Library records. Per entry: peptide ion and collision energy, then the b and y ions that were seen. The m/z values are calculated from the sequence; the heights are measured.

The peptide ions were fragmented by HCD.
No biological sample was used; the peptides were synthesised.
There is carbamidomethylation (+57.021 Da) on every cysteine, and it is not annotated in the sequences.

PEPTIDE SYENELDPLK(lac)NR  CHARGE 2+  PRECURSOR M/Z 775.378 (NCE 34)
175.119:0.73 [y1]
251.103:0.25 [b2]
289.162:0.07 [y2]
380.145:0.05 [b3]
489.278:0.09 [y3]
623.231:0.05 [b5]
699.415:1.00 [y5]
814.442:0.19 [y6]
927.526:0.20 [y7]
1170.611:0.14 [y9]
1299.654:0.10 [y10]

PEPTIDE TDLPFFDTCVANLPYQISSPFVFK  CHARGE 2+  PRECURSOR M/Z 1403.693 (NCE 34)
217.082:0.19 [b2]
294.181:0.52 [y2]
330.166:0.25 [b3]
393.250:0.31 [y3]
637.371:0.80 [y5]
724.403:0.25 [y6]
811.435:0.34 [y7]
924.519:0.36 [y8]
1052.578:0.31 [y9]
1312.694:1.00 [y11]

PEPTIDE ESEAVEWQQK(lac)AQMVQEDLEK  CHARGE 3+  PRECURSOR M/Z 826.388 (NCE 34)
147.113:0.26 [y1]
217.082:0.21 [b2]
276.155:0.18 [y2]
346.124:0.27 [b3]
389.239:0.27 [y3]
417.162:0.44 [b4]
504.266:0.38 [y4]
516.230:0.24 [b5]
633.309:0.48 [y5]
645.273:0.19 [b6]
761.368:0.76 [y6]
831.352:0.14 [b7]
860.436:0.95 [y7]
959.411:0.09 [b8]
991.477:0.89 [y8]
1087.469:0.14 [b9]
1101.505:0.12 [b18++]
1119.535:0.59 [y9]
1174.557:0.04 [y19++]
1190.572:1.00 [y10]
1390.688:0.33 [y11]
1518.747:0.11 [y12]

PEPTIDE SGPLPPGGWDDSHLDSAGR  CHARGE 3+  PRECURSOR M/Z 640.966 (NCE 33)
145.061:0.01 [b2]
175.119:0.08 [y1]
232.140:0.01 [y2]
242.114:0.32 [b3]
355.198:0.51 [b4]
390.210:0.13 [y4]
421.709:0.04 [y8++]
452.250:0.09 [b5]
505.237:0.10 [y5]
536.736:0.02 [y10++]
606.325:0.05 [b7]
618.321:0.07 [y6]
629.776:0.03 [y11++]
658.287:0.05 [y12++]
686.797:0.12 [y13++]
735.324:0.58 [y14++]
755.379:0.04 [y7]
783.850:1.00 [y15++]
842.411:0.13 [y8]
957.438:0.06 [y9]
1072.465:0.07 [y10]
1315.566:0.02 [y12]
1372.588:0.06 [y13]
1469.640:0.07 [y14]

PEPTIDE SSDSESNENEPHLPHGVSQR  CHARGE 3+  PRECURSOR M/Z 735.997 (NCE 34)
175.071:0.14 [b2]
175.119:0.24 [y1]
290.098:0.10 [b3]
342.183:0.05 [y6++]
377.130:0.04 [b4]
390.210:0.06 [y3]
390.709:0.04 [y7++]
515.781:0.02 [y9++]
546.299:0.11 [y5]
564.307:0.19 [y10++]
628.828:0.03 [y11++]
683.358:0.05 [y6]
685.850:0.06 [y12++]
750.371:0.03 [y13++]
780.411:1.00 [y7]
807.393:0.09 [y14++]
850.909:0.21 [y15++]
893.495:0.16 [y8]
915.430:0.04 [y16++]
958.946:0.05 [y17++]
1016.459:0.04 [y18++]
1127.607:0.25 [y10]
1256.649:0.02 [y11]

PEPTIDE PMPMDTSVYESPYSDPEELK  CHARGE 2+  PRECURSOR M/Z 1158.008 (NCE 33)
147.113:0.07 [y1]
229.101:0.27 [b2]
260.197:0.10 [y2]
326.153:0.03 [b3]
389.239:0.04 [y3]
457.194:0.03 [b4]
518.282:0.01 [y4]
572.221:0.07 [b5]
615.335:1.00 [y5]
673.268:0.03 [b6]
730.362:0.09 [y6]
760.300:0.03 [b7]
817.394:0.09 [y7]
980.457:0.02 [y8]
1043.962:0.02 [y18++]
1077.510:0.32 [y9]
1151.475:0.02 [b10]
1164.542:0.22 [y10]
1293.584:0.13 [y11]
1456.648:0.23 [y12]
1555.716:0.07 [y13]
1642.748:0.06 [y14]
1743.796:0.04 [y15]
1858.823:0.03 [y16]

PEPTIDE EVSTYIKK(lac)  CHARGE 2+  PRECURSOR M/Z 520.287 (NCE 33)
219.134:0.01 [y1]
229.118:0.18 [b2]
312.192:0.03 [y4++]
316.150:0.01 [b3]
347.229:1.00 [y2]
362.716:0.06 [y5++]
406.232:0.01 [y6++]
460.313:0.59 [y3]
623.376:0.72 [y4]
724.424:0.32 [y5]
811.456:0.90 [y6]
821.440:0.01 [b7]
910.524:0.02 [y7]

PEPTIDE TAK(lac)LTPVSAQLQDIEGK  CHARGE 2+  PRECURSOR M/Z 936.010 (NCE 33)
147.113:0.30 [y1]
173.092:0.07 [b2]
204.134:0.14 [y2]
333.177:0.09 [y3]
373.208:1.00 [b3]
446.261:0.05 [y4]
486.292:0.15 [b4]
561.288:0.14 [y5]
587.340:0.04 [b5]
689.346:0.11 [y6]
802.430:0.14 [y7]
849.967:0.25 [y15++]
930.489:0.08 [y8]
1001.526:0.08 [y9]
1069.589:0.13 [b10]
1088.558:0.19 [y10]
1182.673:0.04 [b11]
1284.679:0.62 [y12]
1385.727:0.17 [y13]

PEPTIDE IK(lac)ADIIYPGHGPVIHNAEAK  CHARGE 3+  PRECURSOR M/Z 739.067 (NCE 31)
147.113:0.28 [y1]
218.150:0.16 [y2]
314.207:0.99 [b2]
335.169:0.04 [y6++]
385.245:0.32 [b3]
418.230:0.05 [y4]
500.271:0.46 [b4]
532.273:0.14 [y5]
586.812:0.08 [y11++]
613.356:0.20 [b5]
615.323:0.04 [y12++]
663.849:1.00 [y13++]
667.859:0.06 [b12++]
669.331:0.27 [y6]
726.440:0.06 [b6]
745.381:0.49 [y14++]
782.416:0.06 [y7]
801.923:0.15 [y15++]
858.465:0.04 [y16++]
881.484:0.06 [y8]
915.979:0.40 [y17++]
951.497:0.57 [y18++]
978.537:0.22 [y9]
1035.558:0.27 [y10]
1051.555:0.24 [y19++]
1172.617:0.05 [y11]
1229.639:0.12 [y12]
1326.691:0.73 [y13]
1433.779:0.02 [b13]
1489.755:0.11 [y14]
1602.839:0.01 [y15]

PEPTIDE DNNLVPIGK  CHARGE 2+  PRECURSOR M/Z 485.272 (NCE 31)
147.113:0.19 [y1]
204.134:0.32 [y2]
230.077:0.39 [b2]
317.218:0.06 [y3]
344.120:0.19 [b3]
370.737:0.01 [y7++]
414.271:1.00 [y4]
427.758:0.01 [y8++]
457.204:0.11 [b4]
513.340:0.35 [y5]
556.273:0.03 [b5]
626.424:0.06 [y6]
740.466:0.10 [y7]
766.409:0.01 [b7]

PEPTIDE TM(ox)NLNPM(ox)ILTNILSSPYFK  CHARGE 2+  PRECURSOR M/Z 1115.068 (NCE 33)
147.113:0.59 [y1]
249.090:0.70 [b2]
294.181:0.40 [y2]
363.133:0.94 [b3]
554.297:1.00 [y4]
641.329:0.41 [y5]
728.361:0.59 [y6]
1395.788:0.49 [y12]